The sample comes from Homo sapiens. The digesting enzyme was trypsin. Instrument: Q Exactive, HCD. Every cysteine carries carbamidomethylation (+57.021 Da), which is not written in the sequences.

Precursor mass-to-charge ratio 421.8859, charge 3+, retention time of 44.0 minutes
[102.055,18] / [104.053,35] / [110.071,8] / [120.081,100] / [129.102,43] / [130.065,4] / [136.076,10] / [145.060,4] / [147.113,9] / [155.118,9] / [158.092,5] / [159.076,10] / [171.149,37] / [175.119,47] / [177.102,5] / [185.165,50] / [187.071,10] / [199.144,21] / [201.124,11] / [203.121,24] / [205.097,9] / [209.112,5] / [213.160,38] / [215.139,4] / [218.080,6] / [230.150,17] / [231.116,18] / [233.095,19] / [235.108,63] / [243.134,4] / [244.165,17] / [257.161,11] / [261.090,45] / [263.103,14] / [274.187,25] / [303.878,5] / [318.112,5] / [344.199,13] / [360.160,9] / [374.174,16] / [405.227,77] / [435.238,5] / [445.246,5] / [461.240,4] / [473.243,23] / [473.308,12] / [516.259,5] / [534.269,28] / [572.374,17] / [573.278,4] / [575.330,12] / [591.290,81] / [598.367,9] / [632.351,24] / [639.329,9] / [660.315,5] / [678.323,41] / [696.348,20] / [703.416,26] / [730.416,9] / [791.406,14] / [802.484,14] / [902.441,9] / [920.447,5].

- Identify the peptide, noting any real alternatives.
  LVMELSGEMVR - near certain

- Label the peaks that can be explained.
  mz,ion
102.06,E immonium
104.05,M immonium
145.06,int. SG
158.09,y1-NH3
159.08,int. GE-CO
175.12,y1
185.17,a2
187.07,int. GE
201.12,int. LS
203.12,int. VM-CO
213.16,b2
215.14,int. EL-CO
231.12,int. VM
233.10,int. ME-CO
243.13,int. EL
257.16,y2-NH3
261.09,int. ME
274.19,y2
318.11,int. GEM
344.20,b3
360.16,int. VME
374.17,int. MEL
405.23,y3
445.25,a4
473.24,b4
516.26,y4-H2O
534.27,y4
573.28,y5-H2O
591.29,y5
660.32,y6-H2O
678.32,y6
791.41,y7
902.44,y8-H2O
920.45,y8

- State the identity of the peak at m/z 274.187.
  It is y2 at m/z 274.187: the last 2 residues (VR), charge 1+.